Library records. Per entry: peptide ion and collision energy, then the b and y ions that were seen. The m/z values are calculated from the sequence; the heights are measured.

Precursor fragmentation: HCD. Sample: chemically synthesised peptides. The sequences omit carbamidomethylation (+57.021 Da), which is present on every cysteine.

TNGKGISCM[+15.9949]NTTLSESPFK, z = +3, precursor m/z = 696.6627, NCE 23
147.11	11	y(1)
216.10	3	b(2)
294.18	3	y(2)
391.23	14	y(3)
401.21	23	b(4)
404.22	4	y(7) 2+
454.74	3	y(8) 2+
458.24	5	b(5)
478.27	17	y(4)
483.21	4	b(9) 2+
505.26	4	y(9) 2+
540.23	17	b(10) 2+
571.32	49	b(6)
590.76	46	b(11) 2+
607.31	14	y(5)
635.80	8	y(11) 2+
641.28	22	b(12) 2+
658.35	19	b(7)
694.34	89	y(6)
697.82	15	b(13) 2+
715.82	16	y(12) 2+
741.34	7	b(14) 2+
759.33	31	y(13) 2+
807.42	72	y(7)
815.88	4	y(14) 2+
818.38	12	b(8)
844.39	11	y(15) 2+
849.38	4	b(16) 2+
908.47	100	y(8)
965.42	13	b(9)
993.97	5	y(18) 2+
1009.52	22	y(9)
1079.46	9	b(10)
1123.56	19	y(10)

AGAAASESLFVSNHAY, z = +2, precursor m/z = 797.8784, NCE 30
129.07	18	b(2)
136.07	22	imm Y
182.08	24	y(1)
200.10	100	b(3)
271.14	94	b(4)
342.18	38	b(5)
390.18	38	y(3)
429.21	11	b(6)
504.22	22	y(4)
591.25	74	y(5)
645.28	7	b(8)
690.32	50	y(6)
758.37	11	b(9)
837.39	67	y(7)
905.44	6	b(10)
950.47	25	y(8)
1037.51	53	y(9)
1166.55	28	y(10)
1253.58	79	y(11)
1324.62	38	y(12)

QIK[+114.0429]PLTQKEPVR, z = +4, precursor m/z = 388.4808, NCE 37
175.12	55	y(1)
186.12	10	y(3) 2+
242.15	4	b(2)
274.19	13	y(2)
314.69	3	y(5) 2+
371.24	100	y(3)
429.25	7	y(7) 2+
484.29	3	b(3)
485.79	4	y(8) 2+
500.28	38	y(4)
534.31	3	y(9) 2+
628.38	45	y(5)
756.44	16	y(6)
857.48	23	y(7)
970.57	6	y(8)

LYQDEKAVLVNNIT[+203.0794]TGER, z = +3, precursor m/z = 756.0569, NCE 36
175.12	78	y(1)
181.10	9	y(3) 2+
277.15	71	b(2)
361.18	42	y(3)
405.21	42	b(3)
462.23	57	y(4)
520.24	38	b(4)
649.28	37	b(5)
766.36	40	y(5)
777.38	26	b(6)
848.41	100	b(7)
947.48	98	b(8)
993.48	10	y(7)
1046.53	11	b(17) 2+
1060.57	35	b(9)
1107.53	25	y(8)
1159.64	15	b(10)

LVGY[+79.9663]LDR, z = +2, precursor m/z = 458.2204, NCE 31
175.12	10	y(1)
213.16	8	b(2)
270.18	1	b(3)
290.15	2	y(2)
352.14	2	y(5) 2+
401.68	5	y(6) 2+
403.23	3	y(3)
646.26	4	y(4)
703.28	100	y(5)
802.35	19	y(6)

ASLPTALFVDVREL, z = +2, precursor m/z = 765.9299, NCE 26
159.08	1	b(2)
272.16	2	b(3)
417.25	5	y(3)
470.26	1	b(5)
516.31	12	y(4)
541.30	5	b(6)
630.35	100	y(11) 2+
631.34	14	y(5)
654.38	3	b(7)
686.90	19	y(12) 2+
700.38	2	b(13) 2+
730.41	16	y(6)
801.45	2	b(8)
877.48	27	y(7)
990.56	18	y(8)
1061.60	10	y(9)
1162.65	6	y(10)
1259.70	29	y(11)

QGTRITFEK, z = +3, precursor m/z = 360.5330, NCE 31
147.11	100	y(1)
186.09	5	b(2)
212.12	3	y(3) 2+
222.12	11	b(4) 2+
276.16	50	y(2)
397.23	5	y(6) 2+
402.72	5	b(7) 2+
423.22	61	y(3)
443.24	8	b(4)
447.76	8	y(7) 2+
467.24	21	b(8) 2+
476.27	21	y(8) 2+
524.27	32	y(4)
637.36	5	y(5)

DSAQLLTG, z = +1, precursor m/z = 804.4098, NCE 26
177.09	5	y(2)
203.07	6	b(2)
274.10	8	b(3)
402.16	58	b(4)
403.26	4	y(4)
515.25	100	b(5)
531.31	4	y(5)
628.33	34	b(6)
729.38	18	b(7)

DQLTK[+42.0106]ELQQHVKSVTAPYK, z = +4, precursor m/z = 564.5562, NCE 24
147.11	4	y(1)
244.09	39	b(2)
357.18	7	b(3)
407.23	3	y(3)
500.28	4	y(13) 3+
543.30	8	y(14) 3+
565.32	32	y(10) 2+
579.31	4	y(5)
600.00	23	y(15) 3+
628.33	2	b(5)
629.35	4	y(11) 2+
633.68	71	y(16) 3+
649.35	1	b(17) 3+
671.38	100	y(17) 3+
693.38	8	y(12) 2+
749.92	8	y(13) 2+
765.41	3	y(7)
789.42	4	b(13) 2+
814.44	16	y(14) 2+
899.50	10	y(15) 2+
950.02	2	y(16) 2+

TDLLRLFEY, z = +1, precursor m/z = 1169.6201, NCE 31
217.08	3	b(2)
330.17	17	b(3)
443.25	6	b(4)
599.35	16	b(5)
712.44	5	b(6)
727.38	4	y(5)
840.46	3	y(6)
859.50	4	b(7)
953.55	100	y(7)
988.55	19	b(8)
1068.57	2	y(8)

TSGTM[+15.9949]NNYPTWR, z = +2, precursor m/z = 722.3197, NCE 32
175.12	13	y(1)
189.09	5	b(2)
246.11	2	b(3)
347.16	2	b(4)
361.20	6	y(2)
462.25	7	y(3)
549.25	1	y(8) 2+
559.30	69	y(4)
599.77	1	y(9) 2+
722.36	100	y(5)
836.40	12	y(6)
885.34	1	b(8)
950.45	20	y(7)
1097.48	6	y(8)
1198.53	2	y(9)
1255.55	3	y(10)

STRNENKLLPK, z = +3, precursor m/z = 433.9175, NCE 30
147.11	30	y(1)
189.09	6	b(2)
235.67	2	y(4) 2+
244.17	100	y(2)
299.72	6	y(5) 2+
345.19	10	b(3)
356.74	12	y(6) 2+
357.25	30	y(3)
415.71	14	b(7) 2+
459.23	22	b(4)
470.33	23	y(4)
472.25	59	b(8) 2+
528.79	53	b(9) 2+
556.33	4	y(9) 2+
577.32	12	b(10) 2+
588.27	40	b(5)
606.86	8	y(10) 2+
702.32	28	b(6)
830.41	15	b(7)
943.50	4	b(8)

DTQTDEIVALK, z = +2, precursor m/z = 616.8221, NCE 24
147.11	18	y(1)
217.08	28	b(2)
260.20	12	y(2)
331.23	35	y(3)
345.14	12	b(3)
430.30	21	y(4)
446.19	14	b(4)
508.78	45	y(9) 2+
543.39	10	y(5)
559.31	8	y(10) 2+
561.22	3	b(5)
672.43	14	y(6)
690.26	4	b(6)
787.46	44	y(7)
803.34	6	b(7)
888.50	100	y(8)
902.41	4	b(8)
973.45	4	b(9)
1016.56	32	y(9)
1086.53	2	b(10)